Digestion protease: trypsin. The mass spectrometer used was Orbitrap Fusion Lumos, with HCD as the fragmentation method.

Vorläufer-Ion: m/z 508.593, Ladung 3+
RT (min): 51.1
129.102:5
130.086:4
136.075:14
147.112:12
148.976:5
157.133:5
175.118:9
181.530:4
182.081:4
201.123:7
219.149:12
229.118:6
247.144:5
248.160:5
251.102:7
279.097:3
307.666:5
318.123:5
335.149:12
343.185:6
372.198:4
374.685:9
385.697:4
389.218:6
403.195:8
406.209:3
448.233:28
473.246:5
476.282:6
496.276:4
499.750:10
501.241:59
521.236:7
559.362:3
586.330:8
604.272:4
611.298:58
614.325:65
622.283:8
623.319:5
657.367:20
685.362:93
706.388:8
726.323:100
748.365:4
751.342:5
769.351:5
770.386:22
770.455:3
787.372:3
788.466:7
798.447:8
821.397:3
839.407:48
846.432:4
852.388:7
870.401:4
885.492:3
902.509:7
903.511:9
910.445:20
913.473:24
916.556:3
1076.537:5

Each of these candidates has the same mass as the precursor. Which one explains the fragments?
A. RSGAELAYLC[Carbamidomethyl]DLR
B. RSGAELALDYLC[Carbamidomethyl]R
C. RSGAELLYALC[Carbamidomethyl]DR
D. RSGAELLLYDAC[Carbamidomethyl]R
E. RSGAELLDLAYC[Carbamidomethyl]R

Select B (RSGAELALDYLC[Carbamidomethyl]R). Matched ions (b and y): 9 for A, 16 for B, 6 for C, 7 for D and 7 for E.

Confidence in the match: secure
Assigned peaks: {"immonium Y": 136.075, "y1": 175.118, "int. LD-28": 201.123, "int. LD": 229.118, "int. DY-28": 251.102, "int. DY": 279.097, "b6^2": 307.666, "y2-17": 318.123, "y2": 335.149, "b7^2": 343.185, "b4": 372.198, "y3": 448.233, "a5": 473.246, "b5": 501.241, "a6": 586.330, "y4": 611.298, "b6": 614.325, "a7": 657.367, "b7": 685.362, "y5": 726.323, "a8": 770.455, "b8": 798.447, "y6-18": 821.397, "y6": 839.407, "y7": 910.445, "b9": 913.473, "b10": 1076.537}